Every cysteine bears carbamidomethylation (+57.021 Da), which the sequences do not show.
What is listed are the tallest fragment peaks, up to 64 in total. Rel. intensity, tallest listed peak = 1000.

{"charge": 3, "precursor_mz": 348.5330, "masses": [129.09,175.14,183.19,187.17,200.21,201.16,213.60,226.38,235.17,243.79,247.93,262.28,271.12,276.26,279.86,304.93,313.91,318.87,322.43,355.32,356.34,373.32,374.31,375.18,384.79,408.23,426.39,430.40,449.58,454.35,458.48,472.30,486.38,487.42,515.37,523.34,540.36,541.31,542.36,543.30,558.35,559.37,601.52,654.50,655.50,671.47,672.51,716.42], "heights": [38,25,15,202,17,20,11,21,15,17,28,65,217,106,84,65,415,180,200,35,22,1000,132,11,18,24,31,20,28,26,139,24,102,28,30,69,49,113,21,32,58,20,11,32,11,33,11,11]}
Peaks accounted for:
y1+ 175.14
y2+ 276.26
y3+ 373.32
y4+ 486.38
y6+ 716.42
y8++ 458.48
b5+ 558.35
b5++ 279.86
b6+ 671.47
y3-H2O+ 355.32
b5-H2O+ 540.36
b5-NH3+ 541.31
y3++ or b5+++ 187.17
b5-H2O++ or b5-NH3++ 271.12
y3+ isotope 374.31
y4+ isotope 487.42
b5-NH3+ isotope 542.36
b5+ isotope 559.37
b6+ isotope 672.51
Call: KAKDDLPTR (99%)
Modified residues: none | Molecular formula: C44H78N14O15 | Mass error: +0.1 ppm | Share of listed intensity explained: 61% | Bond coverage: 6 of 8 | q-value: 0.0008 | Protein: SH3 and PX domain-containing protein 2A (SH3PXD2A, Q5TCZ1) | Protein positions: 322-330 | Taxon: Homo sapiens | Measured neutral mass: 1042.577 Da | Order not shown by the fragments: A2-K3

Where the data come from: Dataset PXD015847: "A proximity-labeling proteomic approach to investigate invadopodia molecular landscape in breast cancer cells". Origin (species): Homo sapiens. The sample: strain: MDA-MB-231; material: cells; extract: avidin pulldown of biotinylated proteins. Protease used: trypsin. Measurements were performed with LTQ Orbitrap Velos as the instrument. Fragment tolerance: 0.5 m/z.